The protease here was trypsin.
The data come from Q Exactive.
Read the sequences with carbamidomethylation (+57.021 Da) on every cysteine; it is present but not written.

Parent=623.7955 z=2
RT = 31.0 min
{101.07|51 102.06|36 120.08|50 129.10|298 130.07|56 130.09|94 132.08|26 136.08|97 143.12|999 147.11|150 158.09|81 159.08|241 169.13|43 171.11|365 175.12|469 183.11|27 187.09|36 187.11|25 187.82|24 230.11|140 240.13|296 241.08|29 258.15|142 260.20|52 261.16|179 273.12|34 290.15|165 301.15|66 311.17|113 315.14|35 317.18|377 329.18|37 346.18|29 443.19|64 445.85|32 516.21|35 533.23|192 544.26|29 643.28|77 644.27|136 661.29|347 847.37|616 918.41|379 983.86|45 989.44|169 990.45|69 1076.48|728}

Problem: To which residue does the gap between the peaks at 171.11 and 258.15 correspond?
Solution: The observed gap, 87.04, agrees with the residue mass of serine (S), 87.03.

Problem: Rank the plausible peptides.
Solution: AVSAAWQNEDR (99%)

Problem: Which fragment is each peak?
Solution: 175.12 = y1 | 290.15 = y2 | 533.23 = y4 | 661.29 = y5 | 847.37 = y6 | 918.41 = y7 | 989.44 = y8 | 1076.48 = y9 | 171.11 = b2 | 258.15 = b3 | 329.18 = b4 | 158.09 = y1-17 | 273.12 = y2-17 | 516.21 = y4-17 | 643.28 = y5-18 | 644.27 = y5-17 | 240.13 = b3-18 | 311.17 = b4-18 | 143.12 = a2 | 159.08 = int(SA) | 187.11 = int(VS) | 230.11 = int(SAA) | 315.14 = int(WQ) | 101.07 = imm Q | 102.06 = imm E

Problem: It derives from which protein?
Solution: Polysaccharide deacetylase (FUT82_07660, A0A0B7GVR5, Treponema phagedenis), residues 406 to 416.

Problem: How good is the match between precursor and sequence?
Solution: The theoretical value, m/z 623.7942, yields a relative error of +2.1 ppm.